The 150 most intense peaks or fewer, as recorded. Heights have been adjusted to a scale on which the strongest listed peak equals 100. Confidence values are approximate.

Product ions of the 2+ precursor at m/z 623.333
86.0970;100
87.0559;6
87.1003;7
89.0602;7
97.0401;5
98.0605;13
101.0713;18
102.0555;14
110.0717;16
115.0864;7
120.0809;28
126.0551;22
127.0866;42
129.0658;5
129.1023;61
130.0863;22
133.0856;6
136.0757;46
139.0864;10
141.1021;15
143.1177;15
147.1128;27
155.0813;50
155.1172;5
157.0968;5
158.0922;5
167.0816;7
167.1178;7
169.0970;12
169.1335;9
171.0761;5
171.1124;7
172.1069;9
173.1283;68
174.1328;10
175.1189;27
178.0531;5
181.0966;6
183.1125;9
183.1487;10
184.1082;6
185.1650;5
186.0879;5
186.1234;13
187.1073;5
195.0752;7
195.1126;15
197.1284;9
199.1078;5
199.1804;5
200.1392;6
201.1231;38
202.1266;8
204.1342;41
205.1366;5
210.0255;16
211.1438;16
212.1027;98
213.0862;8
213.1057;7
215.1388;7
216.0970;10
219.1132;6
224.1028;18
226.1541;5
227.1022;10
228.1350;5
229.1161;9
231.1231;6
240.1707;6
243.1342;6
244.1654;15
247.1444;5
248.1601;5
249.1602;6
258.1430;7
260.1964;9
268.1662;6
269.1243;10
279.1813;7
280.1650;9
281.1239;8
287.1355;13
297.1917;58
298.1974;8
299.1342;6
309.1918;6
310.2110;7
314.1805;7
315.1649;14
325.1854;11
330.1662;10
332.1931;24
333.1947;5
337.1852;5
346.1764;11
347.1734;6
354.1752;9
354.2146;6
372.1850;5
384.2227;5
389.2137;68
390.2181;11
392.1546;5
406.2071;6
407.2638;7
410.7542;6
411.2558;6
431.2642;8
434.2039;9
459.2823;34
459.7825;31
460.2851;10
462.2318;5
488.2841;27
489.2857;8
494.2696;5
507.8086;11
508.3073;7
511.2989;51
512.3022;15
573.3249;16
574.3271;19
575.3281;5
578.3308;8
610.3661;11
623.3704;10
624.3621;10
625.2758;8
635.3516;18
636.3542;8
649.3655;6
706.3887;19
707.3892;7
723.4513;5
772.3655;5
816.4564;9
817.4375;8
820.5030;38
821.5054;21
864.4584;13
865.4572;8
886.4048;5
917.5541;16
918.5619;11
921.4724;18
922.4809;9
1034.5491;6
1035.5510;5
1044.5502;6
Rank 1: GPGLVKQEDFR (tentative, 40%); or PNM(ox)ISLLEQGK (doubtful, 15%)
More than one peptide fits the precursor and some of the fragments.
Neutral mass: 1244.651 Da
Labelled peaks, taking the likeliest candidate:
86.0970: immonium L/I
87.1003: immonium L/I isotope
101.0713: immonium Q
102.0555: immonium E
120.0809: immonium F
127.0866: a2
155.0813: b2
158.0922: y1-NH3
175.1189: y1
184.1082: a3
212.1027: b3
213.1057: b3 isotope
268.1662: b6-NH3++
297.1917: a4
298.1974: a4 isotope
325.1854: b4
332.1931: b7-NH3++
921.4724: y7
922.4809: y7 isotope
1034.5491: y8
1035.5510: y8 isotope

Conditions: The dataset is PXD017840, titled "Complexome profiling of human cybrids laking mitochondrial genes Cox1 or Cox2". Sample origin: Homo sapiens. Sample details: run type: fraction series; strain: 143B osteosarcoma-derived cybrid; genotype: lacking mitochondrial MT-CO1 (Cox1); extract: blue-native gel slice, in-gel tryptic digest; fraction: 30. Digestion enzyme: trypsin. Note that the data were acquired on Q Exactive with HCD fragmentation.